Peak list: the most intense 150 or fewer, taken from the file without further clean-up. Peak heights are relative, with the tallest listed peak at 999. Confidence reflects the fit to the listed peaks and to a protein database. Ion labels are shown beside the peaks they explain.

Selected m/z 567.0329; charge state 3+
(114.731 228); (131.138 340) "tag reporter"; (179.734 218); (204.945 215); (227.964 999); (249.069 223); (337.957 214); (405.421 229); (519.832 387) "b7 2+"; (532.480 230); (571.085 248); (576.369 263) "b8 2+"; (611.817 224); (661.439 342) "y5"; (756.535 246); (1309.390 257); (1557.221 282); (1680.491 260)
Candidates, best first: {"(+229.16)-LRESLPLLIFLR": 0.60}
Observed mass: 1698.077 Da

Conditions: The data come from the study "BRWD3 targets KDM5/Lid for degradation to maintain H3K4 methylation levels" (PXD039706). The biological source of the sample is Drosophila melanogaster. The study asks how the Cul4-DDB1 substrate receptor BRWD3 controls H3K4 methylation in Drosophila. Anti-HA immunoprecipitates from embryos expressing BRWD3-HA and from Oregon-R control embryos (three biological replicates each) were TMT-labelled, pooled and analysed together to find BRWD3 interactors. The protein sample was treated with trypsin for digestion. For these measurements the instrument was Orbitrap Fusion and fragmentation was done by HCD.